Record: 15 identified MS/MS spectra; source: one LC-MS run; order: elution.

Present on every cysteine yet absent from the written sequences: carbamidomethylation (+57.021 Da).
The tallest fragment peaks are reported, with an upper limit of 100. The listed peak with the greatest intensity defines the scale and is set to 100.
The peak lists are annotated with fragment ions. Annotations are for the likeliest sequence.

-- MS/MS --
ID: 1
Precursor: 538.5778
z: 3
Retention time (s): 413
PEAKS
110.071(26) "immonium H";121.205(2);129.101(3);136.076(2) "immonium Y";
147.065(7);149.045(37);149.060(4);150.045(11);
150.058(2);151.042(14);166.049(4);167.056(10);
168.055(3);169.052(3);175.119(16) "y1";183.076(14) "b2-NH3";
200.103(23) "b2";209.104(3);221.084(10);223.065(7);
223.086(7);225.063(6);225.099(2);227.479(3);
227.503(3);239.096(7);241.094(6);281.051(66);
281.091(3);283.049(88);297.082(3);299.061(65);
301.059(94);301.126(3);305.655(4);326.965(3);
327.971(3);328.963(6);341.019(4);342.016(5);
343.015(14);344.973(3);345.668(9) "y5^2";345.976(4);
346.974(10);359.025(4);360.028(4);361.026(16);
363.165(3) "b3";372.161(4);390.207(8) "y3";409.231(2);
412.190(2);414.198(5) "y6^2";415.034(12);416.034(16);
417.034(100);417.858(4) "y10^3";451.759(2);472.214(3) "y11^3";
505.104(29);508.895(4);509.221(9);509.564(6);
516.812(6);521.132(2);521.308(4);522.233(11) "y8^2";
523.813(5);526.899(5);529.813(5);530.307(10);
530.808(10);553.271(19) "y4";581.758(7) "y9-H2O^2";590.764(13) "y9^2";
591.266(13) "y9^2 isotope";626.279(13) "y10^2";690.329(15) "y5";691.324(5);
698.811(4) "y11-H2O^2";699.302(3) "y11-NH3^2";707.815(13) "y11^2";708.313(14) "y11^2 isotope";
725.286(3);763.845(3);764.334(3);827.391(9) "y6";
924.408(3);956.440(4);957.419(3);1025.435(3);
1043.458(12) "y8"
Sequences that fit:
#1 AQYAHSEHHYSQR | 99%
Calculated mass: 1612.7131 Da
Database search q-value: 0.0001
From protein: Plakophilin-2 (PKP2, A4IF71)
Residues: 156-168
Order not fixed by the main ion series: A1-Q2, S6-E7, S11-Q12

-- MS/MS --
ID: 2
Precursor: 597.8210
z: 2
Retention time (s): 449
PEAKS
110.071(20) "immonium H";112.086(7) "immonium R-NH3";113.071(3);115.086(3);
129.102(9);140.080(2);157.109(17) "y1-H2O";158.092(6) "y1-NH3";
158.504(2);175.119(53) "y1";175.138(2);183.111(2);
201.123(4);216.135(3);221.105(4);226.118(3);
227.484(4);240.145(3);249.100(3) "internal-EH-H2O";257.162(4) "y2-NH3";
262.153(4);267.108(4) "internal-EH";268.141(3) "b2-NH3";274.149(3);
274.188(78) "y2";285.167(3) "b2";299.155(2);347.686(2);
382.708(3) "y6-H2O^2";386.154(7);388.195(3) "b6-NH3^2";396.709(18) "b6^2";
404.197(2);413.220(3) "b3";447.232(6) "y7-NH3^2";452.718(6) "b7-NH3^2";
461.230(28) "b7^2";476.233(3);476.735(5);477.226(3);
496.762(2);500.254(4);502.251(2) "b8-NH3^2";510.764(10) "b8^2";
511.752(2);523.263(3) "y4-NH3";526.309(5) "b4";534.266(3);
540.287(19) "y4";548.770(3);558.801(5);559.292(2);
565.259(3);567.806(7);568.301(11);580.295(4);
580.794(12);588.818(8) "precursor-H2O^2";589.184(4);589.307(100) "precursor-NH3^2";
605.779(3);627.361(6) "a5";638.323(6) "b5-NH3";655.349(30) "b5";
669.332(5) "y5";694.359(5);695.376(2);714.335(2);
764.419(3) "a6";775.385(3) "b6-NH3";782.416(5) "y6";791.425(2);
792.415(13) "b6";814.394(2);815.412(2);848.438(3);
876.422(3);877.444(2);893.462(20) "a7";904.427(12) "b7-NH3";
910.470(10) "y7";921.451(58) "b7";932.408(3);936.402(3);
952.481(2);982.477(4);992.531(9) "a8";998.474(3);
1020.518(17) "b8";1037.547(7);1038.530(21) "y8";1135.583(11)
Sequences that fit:
#1 RQQLEHEVR | 99%
Calculated mass: 1193.6265 Da
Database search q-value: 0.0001
From protein: Periplakin (PPL, F1N2K8)
Residues: 1018-1026
Order not fixed by the main ion series: none

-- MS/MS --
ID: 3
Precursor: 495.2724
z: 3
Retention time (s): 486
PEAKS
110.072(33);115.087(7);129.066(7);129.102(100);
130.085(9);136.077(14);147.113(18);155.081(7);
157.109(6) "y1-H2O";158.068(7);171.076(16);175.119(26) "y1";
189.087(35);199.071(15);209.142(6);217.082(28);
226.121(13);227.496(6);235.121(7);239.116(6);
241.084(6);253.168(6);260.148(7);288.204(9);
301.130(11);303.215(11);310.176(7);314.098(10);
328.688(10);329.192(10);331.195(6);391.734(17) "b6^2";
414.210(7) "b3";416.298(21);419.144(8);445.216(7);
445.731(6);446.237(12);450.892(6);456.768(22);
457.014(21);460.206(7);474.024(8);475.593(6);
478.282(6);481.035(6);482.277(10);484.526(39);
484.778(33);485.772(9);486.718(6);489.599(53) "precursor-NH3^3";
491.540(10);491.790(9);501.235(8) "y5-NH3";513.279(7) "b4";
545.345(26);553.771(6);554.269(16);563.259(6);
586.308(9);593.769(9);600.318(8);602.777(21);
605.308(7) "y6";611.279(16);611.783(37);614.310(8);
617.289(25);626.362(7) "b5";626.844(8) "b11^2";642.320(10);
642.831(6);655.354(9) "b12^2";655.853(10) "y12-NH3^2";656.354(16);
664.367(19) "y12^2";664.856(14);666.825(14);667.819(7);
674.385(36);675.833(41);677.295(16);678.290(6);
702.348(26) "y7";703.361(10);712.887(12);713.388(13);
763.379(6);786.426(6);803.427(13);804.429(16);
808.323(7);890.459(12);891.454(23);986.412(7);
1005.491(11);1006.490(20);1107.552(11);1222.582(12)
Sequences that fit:
#1 RQEVLRPSQGTGR | 90%
Calculated mass: 1482.8015 Da
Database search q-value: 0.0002
From protein: Rab GTPase-binding effector protein 2 (RABEP2, A4FUG8)
Residues: 498-510
Order not fixed by the main ion series: Q2-E3, S8-T11

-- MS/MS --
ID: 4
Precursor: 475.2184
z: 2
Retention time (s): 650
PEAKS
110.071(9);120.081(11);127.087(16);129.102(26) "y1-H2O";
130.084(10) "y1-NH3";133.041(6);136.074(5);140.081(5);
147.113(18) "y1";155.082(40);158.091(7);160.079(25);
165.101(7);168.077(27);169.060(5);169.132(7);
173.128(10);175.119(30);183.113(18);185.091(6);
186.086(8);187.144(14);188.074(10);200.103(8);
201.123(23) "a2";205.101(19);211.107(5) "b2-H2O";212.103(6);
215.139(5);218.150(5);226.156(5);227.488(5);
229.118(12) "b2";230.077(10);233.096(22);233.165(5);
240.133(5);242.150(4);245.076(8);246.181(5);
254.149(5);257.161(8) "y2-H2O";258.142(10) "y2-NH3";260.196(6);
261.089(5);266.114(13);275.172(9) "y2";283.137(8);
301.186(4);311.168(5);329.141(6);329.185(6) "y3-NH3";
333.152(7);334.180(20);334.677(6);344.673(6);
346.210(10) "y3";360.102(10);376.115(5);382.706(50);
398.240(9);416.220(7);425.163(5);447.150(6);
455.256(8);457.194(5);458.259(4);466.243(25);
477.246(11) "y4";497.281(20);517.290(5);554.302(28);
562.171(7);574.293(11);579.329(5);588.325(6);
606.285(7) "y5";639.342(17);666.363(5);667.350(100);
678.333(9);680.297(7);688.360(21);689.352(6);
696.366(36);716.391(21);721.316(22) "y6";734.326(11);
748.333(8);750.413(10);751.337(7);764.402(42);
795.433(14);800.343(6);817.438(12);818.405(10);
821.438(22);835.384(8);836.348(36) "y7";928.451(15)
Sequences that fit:
#1 LDDEMAQK | 90%
Calculated mass: 948.4222 Da
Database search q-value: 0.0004
From protein: Myosin-11 (MYH11, A0A3Q1LWN6)
Residues: 1106-1113
Order not fixed by the main ion series: none
Probably mixed in: GPVGPSGPPGK/2 at m/z 475.26, with 155.082 -> b2, 254.149 -> b3, 301.186 -> y3, 398.240 -> y4, 639.342 -> y7, 696.366 -> y8, 795.433 -> y9

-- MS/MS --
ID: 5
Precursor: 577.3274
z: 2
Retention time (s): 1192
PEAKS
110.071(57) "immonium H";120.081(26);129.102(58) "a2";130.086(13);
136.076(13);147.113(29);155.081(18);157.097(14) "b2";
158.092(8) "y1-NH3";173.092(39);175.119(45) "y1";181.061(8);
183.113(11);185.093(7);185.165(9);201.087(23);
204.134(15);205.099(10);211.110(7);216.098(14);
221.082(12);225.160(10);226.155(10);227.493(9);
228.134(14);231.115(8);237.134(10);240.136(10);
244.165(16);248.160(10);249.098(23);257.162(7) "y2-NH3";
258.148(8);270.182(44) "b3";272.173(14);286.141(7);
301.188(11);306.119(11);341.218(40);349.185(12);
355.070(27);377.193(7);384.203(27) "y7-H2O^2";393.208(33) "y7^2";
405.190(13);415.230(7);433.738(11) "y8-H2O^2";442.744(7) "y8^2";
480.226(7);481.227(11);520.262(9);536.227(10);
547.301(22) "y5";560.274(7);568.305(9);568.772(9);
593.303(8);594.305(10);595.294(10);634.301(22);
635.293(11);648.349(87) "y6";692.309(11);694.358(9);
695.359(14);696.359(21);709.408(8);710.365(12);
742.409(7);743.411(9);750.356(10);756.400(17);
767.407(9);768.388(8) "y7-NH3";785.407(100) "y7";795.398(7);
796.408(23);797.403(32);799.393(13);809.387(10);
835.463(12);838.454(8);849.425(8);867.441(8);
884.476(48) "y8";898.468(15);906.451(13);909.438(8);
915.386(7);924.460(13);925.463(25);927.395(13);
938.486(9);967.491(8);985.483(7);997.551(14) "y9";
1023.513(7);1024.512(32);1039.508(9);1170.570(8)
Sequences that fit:
#1 GVIVHTMAAVR | 99%
Calculated mass: 1152.6437 Da
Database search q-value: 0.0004
Order not fixed by the main ion series: G1-V2, M7-V10

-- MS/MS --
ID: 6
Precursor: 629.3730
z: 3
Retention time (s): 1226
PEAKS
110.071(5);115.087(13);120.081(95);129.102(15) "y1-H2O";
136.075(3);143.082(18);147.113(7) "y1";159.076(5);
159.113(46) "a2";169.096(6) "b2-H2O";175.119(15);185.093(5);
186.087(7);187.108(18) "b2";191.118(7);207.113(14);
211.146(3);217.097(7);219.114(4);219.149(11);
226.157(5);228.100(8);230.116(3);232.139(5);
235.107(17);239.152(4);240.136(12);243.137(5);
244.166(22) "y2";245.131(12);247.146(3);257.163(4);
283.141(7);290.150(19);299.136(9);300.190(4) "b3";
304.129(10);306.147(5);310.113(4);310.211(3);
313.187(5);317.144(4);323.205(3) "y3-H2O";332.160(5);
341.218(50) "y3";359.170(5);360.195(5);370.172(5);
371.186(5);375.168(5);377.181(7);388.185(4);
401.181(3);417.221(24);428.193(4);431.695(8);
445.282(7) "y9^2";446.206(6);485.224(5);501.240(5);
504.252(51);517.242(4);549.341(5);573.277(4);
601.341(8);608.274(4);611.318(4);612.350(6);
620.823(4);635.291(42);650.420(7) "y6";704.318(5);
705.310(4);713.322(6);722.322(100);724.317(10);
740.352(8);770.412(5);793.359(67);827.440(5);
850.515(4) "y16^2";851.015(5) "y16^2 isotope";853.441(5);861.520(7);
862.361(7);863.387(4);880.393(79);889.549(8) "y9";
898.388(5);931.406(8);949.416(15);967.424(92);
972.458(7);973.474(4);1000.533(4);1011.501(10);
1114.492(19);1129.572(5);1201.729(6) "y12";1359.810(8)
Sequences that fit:
#1 SVLEQKPSKPAAPLVPPK | 90%
Calculated mass: 1885.1037 Da
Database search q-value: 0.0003
From protein: CD2 associated protein (CD2AP, A0A3Q1ME19)
Residues: 505-522
Order not fixed by the main ion series: S1-V2, E4-K6, P7-K9, P10-A12, P13-V15
Probably mixed in: AAFSSASMSGGAGR/2 at m/z 628.79, with 143.082 -> b2, 175.119 -> y1, 232.139 -> y2, 290.150 -> b3, 377.181 -> b4, 417.221 -> y5, 504.252 -> y6, 635.291 -> y7, 722.322 -> y8, 793.359 -> y9, 880.393 -> y10, 967.424 -> y11, 1114.492 -> y12

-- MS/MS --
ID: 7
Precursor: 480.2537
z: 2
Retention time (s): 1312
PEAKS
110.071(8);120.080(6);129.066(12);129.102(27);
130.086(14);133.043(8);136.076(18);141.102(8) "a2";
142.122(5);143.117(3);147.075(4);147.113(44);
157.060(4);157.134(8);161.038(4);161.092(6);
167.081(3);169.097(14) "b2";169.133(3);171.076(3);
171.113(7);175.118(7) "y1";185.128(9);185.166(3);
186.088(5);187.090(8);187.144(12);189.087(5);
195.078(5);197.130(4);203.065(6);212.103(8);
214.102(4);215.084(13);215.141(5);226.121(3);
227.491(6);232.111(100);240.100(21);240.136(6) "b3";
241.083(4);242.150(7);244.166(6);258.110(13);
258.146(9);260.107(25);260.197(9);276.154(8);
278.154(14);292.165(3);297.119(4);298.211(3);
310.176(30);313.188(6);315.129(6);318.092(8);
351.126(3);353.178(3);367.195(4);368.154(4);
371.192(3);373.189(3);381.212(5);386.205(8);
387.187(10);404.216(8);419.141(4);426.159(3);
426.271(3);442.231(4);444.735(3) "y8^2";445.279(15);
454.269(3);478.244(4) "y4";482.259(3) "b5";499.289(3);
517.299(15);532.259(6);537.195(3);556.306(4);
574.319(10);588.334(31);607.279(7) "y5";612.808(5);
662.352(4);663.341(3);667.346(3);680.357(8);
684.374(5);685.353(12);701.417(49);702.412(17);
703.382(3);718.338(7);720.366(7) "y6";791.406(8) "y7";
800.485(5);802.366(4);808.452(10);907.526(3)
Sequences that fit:
#1 APALEAMTR | 90%
Calculated mass: 958.4906 Da
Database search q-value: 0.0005
From protein: Dynamin-binding protein (DNMBP, A0AAA9TUG8)
Residues: 536-544
Order not fixed by the main ion series: A6-T8

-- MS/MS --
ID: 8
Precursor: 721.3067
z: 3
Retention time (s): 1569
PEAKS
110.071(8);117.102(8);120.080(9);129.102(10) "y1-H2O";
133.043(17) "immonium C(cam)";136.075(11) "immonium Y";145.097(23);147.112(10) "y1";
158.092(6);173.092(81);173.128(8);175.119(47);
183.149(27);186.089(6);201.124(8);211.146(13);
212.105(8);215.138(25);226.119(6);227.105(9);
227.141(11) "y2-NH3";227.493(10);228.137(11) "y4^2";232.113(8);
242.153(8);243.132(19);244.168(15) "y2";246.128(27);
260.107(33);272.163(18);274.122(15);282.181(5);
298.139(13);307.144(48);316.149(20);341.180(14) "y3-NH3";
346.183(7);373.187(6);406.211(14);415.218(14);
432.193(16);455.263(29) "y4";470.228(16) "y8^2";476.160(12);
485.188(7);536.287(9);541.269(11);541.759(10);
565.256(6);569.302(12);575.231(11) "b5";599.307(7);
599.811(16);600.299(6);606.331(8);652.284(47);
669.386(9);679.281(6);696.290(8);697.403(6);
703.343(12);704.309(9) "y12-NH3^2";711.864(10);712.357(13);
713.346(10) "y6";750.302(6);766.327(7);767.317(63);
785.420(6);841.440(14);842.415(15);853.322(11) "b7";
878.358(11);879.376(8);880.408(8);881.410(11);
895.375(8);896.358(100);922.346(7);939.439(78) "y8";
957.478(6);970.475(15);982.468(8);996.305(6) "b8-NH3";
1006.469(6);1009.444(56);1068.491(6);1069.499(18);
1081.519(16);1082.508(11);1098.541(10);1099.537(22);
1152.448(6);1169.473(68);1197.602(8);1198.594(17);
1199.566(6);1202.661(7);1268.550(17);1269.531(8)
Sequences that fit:
#1 MTNNNYDCPLPEEEPNPK | 90%
Calculated mass: 2160.9092 Da
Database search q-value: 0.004
From protein: Plakophilin-1 (PKP1, Q28161)
Residues: 501-518
Order not fixed by the main ion series: M1-N5, Y6-D7, C8-L10, P11-E12, P15-N16
Probably mixed in: EIVQEGDHMIIR/2 at m/z 720.37, with 175.119 -> y1, 599.307 -> b5, 669.386 -> y5, 841.440 -> y7, 1098.541 -> y9

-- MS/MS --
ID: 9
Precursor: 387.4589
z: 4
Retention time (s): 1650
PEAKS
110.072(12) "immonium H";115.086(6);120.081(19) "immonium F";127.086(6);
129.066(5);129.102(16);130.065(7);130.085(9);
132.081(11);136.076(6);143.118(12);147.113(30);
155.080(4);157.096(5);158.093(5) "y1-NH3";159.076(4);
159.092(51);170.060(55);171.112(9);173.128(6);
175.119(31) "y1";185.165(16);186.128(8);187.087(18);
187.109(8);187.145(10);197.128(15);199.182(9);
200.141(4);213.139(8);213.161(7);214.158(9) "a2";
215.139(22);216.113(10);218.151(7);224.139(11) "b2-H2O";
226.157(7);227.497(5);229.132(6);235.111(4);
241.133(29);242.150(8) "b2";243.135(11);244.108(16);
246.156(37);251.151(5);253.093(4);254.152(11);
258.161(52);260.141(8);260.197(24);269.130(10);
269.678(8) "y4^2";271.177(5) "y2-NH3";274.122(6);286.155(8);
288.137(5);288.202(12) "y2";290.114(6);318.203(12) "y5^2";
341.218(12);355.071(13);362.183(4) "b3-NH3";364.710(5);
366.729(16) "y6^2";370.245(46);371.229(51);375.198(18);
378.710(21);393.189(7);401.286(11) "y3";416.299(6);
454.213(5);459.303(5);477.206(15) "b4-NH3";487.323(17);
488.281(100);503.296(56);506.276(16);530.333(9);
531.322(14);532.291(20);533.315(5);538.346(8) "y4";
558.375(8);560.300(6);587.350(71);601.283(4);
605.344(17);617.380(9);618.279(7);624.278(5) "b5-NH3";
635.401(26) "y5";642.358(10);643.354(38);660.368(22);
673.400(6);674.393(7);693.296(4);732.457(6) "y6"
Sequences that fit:
#1 QLHDFSSPPHLLR | 90%
Calculated mass: 1545.8052 Da
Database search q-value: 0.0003
From protein: Tumor protein 63 (p63) (TP63, F1MKA9)
Residues: 606-618
Order not fixed by the main ion series: Q1-L2, H3-S7

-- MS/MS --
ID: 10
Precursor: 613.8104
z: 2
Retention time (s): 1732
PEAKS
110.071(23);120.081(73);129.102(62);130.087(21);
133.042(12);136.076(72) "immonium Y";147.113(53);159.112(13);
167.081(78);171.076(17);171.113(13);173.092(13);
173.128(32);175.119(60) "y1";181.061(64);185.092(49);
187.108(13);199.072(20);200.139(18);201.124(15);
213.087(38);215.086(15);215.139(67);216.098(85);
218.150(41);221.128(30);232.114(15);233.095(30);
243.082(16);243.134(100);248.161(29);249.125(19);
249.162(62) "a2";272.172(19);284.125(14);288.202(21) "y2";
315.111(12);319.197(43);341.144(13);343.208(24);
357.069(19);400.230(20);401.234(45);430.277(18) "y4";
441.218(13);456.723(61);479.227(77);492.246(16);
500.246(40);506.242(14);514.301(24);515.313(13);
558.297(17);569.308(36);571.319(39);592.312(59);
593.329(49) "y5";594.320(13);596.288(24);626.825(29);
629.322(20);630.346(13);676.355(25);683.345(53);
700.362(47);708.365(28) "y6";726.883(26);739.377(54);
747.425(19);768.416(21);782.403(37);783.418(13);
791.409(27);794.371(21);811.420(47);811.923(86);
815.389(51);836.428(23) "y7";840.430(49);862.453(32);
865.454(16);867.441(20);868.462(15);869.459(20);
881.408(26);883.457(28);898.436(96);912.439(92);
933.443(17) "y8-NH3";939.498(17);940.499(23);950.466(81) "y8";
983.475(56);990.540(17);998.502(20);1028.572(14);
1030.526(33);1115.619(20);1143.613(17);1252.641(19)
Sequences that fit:
#1 YLNQDYAALR | 90%
#2 LEAPDADELPR picked at isotope +1 | 5%
The fragments do not clearly separate these candidates.
Calculated mass: 1225.6091 Da
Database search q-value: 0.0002
From protein: Calpain-2 catalytic subunit (CAPN2, Q27971)
Residues: 27-36
Order not fixed by the main ion series: Y1-L2
Probably mixed in: EMETVDFKDKLEETK/3 at m/z 614.63, with 147.113 -> y1, 248.161 -> y2, 506.242 -> y4, 747.425 -> y6, 862.453 -> y7, 990.540 -> y8, 1252.641 -> y10

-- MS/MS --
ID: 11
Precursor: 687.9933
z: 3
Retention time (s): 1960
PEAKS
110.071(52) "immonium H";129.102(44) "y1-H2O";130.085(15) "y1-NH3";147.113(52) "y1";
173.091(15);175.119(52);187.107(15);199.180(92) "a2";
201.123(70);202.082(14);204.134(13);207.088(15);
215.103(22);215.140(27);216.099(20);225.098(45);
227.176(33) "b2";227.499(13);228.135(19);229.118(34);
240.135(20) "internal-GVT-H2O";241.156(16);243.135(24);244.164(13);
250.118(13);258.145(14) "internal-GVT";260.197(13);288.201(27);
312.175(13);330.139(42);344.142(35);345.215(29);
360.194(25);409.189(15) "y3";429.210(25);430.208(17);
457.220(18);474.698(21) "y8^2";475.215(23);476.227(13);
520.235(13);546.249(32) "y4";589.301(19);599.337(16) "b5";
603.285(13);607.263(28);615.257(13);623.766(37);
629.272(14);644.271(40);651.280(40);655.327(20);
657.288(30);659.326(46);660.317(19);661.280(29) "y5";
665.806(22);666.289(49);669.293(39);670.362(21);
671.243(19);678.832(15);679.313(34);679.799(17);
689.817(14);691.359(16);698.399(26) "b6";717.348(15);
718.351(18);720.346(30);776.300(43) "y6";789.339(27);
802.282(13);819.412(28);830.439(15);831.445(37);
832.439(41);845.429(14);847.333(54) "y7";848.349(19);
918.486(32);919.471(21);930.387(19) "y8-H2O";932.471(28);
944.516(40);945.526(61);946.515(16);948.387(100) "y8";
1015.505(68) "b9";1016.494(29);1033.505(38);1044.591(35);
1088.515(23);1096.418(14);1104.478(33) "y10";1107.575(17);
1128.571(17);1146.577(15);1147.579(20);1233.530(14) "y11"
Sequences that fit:
#1 IIEKDVMEGVTADDHMMK | 99%
Calculated mass: 2060.9581 Da
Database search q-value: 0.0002
From protein: DBIRD complex subunit ZNF326 (ZNF326, F1MJM0)
Residues: 384-401
Order not fixed by the main ion series: E3-D5

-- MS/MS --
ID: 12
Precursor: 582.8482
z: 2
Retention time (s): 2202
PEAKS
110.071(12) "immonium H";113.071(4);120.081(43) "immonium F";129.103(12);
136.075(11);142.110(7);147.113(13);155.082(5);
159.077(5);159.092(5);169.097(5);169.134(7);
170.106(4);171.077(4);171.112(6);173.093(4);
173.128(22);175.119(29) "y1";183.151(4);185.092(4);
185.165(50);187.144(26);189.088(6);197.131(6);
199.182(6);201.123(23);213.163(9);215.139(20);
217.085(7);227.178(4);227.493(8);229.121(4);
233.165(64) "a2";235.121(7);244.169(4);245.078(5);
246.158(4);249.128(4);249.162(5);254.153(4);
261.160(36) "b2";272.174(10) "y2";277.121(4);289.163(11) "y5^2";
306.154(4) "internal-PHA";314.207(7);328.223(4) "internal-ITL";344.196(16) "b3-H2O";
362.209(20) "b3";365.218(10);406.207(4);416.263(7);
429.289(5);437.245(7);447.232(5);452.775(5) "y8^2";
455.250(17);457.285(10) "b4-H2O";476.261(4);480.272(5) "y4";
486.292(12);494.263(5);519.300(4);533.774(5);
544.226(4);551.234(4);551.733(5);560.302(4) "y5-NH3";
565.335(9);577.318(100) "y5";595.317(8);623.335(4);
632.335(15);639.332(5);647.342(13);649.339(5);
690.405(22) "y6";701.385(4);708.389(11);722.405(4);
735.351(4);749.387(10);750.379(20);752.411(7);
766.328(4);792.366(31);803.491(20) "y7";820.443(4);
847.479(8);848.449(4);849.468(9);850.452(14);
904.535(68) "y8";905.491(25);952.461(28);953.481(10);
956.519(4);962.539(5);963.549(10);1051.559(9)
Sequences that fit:
#1 FITLLPHAPR | 99%
Calculated mass: 1163.6815 Da
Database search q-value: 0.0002
From protein: Cytochrome P450 2W1 (CYP2W1, F1MXW1)
Residues: 454-463
Order not fixed by the main ion series: F1-I2, H7-A8

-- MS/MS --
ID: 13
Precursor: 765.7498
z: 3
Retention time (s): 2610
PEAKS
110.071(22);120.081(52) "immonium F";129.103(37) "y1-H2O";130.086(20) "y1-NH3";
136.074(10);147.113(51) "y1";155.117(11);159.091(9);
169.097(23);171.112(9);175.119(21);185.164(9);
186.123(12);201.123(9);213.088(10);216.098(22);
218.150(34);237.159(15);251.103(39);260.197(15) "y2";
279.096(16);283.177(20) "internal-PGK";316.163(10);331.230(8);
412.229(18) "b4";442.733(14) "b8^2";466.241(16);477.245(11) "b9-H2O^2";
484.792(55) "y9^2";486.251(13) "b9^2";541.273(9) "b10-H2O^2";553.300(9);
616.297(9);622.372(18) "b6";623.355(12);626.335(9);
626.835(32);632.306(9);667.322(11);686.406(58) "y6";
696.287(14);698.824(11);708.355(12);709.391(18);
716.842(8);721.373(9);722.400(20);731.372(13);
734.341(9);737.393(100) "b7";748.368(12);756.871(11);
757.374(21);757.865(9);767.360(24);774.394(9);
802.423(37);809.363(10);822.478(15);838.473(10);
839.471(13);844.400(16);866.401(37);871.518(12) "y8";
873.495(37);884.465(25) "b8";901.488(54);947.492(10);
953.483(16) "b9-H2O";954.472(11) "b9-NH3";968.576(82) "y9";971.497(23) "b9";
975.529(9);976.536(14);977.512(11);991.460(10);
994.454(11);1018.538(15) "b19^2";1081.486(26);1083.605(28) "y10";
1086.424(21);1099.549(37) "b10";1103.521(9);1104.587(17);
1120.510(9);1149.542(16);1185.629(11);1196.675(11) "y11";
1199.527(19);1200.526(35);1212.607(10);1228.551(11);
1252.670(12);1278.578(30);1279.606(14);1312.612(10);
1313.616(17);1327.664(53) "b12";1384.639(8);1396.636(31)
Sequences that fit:
#1 RPSAPIDFSQIDPGKPESILK | 99%
Calculated mass: 2294.2270 Da
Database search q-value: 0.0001
From protein: LRP chaperone MESD (MESD, Q3T0U1)
Residues: 84-104
Order not fixed by the main ion series: R1-A4, P5-I6, G14-K15, P16-I19
Probably mixed in: QRPYSVAVPAFSQGLDDYGAR/3 at m/z 766.38, with 175.119 -> y1, 466.241 -> y4, 802.423 -> b7, 866.401 -> y8, 901.488 -> b8, 994.454 -> y9, 1081.486 -> y10, 1228.551 -> y11

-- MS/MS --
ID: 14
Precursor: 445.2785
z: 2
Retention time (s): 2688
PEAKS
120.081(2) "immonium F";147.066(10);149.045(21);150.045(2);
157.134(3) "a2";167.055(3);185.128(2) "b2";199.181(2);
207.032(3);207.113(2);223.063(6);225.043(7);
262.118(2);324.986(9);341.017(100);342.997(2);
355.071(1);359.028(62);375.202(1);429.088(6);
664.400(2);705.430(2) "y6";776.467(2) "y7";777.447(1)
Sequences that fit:
#1 LAFNLLAK | 90%
Calculated mass: 888.5433 Da
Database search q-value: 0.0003
From protein: Epidermal growth factor receptor kinase substrate 8-like protein 2 (EPS8L2, G5E5T1)
Residues: 462-469
Order not fixed by the main ion series: F3-K8

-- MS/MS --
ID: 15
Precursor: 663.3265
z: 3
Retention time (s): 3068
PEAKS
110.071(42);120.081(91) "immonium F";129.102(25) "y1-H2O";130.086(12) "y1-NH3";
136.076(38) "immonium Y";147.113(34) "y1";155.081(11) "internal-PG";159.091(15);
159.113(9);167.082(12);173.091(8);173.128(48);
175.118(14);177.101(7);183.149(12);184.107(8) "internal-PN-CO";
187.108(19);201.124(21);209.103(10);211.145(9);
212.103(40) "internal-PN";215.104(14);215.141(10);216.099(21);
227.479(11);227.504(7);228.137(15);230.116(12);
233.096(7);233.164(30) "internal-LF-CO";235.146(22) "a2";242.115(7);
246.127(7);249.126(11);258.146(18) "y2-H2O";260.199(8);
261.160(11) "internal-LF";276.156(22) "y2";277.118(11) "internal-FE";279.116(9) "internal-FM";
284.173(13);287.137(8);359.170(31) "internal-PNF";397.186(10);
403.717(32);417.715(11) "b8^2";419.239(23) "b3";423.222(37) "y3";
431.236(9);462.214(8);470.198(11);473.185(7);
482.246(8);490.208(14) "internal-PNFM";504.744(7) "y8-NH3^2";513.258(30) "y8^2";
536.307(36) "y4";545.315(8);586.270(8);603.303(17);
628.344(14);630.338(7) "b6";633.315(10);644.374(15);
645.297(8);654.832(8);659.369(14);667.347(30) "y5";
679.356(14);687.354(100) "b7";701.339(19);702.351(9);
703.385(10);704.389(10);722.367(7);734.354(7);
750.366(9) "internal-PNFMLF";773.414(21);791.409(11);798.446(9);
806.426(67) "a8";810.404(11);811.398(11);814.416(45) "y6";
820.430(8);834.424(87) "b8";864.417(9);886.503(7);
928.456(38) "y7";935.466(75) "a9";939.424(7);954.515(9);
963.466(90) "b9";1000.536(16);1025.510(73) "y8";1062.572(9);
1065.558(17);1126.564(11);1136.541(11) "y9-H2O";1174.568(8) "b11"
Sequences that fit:
#1 YVRPGGGFEPNFMLFEK | 99%
Calculated mass: 1986.9662 Da
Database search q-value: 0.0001
From protein: Glutathione peroxidase 1 (GPX1, P00435)
Residues: 101-117
Order not fixed by the main ion series: Y1-R3, P4-G6

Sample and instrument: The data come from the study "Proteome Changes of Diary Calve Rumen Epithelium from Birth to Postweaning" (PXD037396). Sampled organism(s): Bos taurus. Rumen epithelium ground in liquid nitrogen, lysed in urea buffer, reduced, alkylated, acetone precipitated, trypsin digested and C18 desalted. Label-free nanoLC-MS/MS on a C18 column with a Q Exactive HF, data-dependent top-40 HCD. The sample: strain: Holstein; material: rumen epithelium. The proteins had been digested by trypsin. For these measurements the instrument was Q Exactive HF and fragmentation was done by HCD.